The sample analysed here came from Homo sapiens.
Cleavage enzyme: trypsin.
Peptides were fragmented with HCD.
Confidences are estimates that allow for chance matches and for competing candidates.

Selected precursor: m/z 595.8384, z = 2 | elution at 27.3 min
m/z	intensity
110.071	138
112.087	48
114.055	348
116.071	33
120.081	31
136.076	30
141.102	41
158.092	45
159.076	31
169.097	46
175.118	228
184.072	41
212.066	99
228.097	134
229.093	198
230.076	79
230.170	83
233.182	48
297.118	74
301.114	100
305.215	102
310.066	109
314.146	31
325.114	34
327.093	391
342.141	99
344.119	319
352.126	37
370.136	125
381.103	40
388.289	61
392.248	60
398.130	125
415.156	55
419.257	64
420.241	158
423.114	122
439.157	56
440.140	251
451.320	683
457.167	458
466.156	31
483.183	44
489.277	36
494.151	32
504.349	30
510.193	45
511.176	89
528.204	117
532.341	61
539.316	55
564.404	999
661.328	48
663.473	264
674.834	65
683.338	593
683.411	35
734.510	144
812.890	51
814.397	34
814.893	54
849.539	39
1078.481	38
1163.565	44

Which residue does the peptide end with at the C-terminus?
Lysine (K)

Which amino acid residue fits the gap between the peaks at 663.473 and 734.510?
It works out to 71.037, which fits alanine (A) (residue mass 71.037).

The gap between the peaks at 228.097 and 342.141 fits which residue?
A gap of 114.044 fits asparagine (N), residue mass 114.043.

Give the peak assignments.
451.320 y1+ +K[+304.2071]; 564.404 y2+ +L; 663.473 y3+ +V; 734.510 y4+ +A; 849.539 y5+ +D; 539.316 y7++ +NN; 114.055 b1+ +[+42.0106]-A; 228.097 b2+ +N; 342.141 b3+ +N; 457.167 b4+ +D; 528.204 b5+ +A; 325.114 b3-NH3+; 439.157 b4-H2O+; 440.140 b4-NH3+; 510.193 b5-H2O+; 511.176 b5-NH3+; 314.146 a3+; 229.093 int(NN); 230.076 int(ND); 301.114 int(NDA); 344.119 int(NND); 415.156 int(NNDA); 305.215 intact tag

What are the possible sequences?
[+42.0106]-ANNDAVLK[+304.2071]
Assignment confidence: 99%
Not ruled out: nothing close